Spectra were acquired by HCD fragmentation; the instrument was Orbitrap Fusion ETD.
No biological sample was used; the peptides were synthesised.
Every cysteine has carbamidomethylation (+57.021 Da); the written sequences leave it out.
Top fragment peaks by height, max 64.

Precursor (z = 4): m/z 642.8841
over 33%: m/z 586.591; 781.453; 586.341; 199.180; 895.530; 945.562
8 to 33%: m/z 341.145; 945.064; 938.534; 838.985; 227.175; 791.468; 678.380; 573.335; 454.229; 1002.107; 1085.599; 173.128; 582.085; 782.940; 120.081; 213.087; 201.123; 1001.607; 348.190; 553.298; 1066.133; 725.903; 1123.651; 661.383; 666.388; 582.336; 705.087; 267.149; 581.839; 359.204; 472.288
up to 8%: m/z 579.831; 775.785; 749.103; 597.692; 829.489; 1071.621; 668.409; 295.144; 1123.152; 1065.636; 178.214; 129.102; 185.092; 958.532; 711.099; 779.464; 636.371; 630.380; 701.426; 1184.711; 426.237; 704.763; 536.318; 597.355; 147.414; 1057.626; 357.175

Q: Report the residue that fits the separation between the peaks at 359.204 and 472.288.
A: Observed 113.084, residue mass 113.084, matched to leucine or isoleucine (L/I).

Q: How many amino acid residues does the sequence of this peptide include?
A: Its length is 22 residues.

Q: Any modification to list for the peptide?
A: No.

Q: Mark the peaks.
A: 359.20 is y3 +SPR, 472.29 is y4 +L, 573.34 is y5 +T, 701.43 is y6 +K, 829.49 is y7 +Q, 958.53 is y8 +E, 1071.62 is y9 +L, 661.38 is y11++ +HL, 725.90 is y12++ +E, 838.99 is y14++ +LL, 895.53 is y15++ +L, 597.36 is y15+++, 945.06 is y16++ +V, 630.38 is y16+++, 1001.61 is y17++ +L, 1065.64 is y18++ +Q, 1123.15 is y19++ +D, 749.10 is y19+++, 781.45 is y20+++ +P, 586.34 is y20++++, 227.18 is b2 +LL, 779.46 is b7, 199.18 is a2, 341.15 is internal PDQ, 357.18 is internal DQL, 454.23 is internal LPDQ, 553.30 is internal PDQLV, 666.39 is internal PDQLVL, 586.59 is y20++++ isotope, 597.69 is y15+++ isotope, 945.56 is y16++ isotope, 1002.11 is y17++ isotope, 1066.13 is y18++ isotope, 1123.65 is y19++ isotope

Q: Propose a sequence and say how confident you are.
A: LLPDQLVLLLEHLLEQKTLSPR
Confidence in the match: 0.99
Alternatives: n/a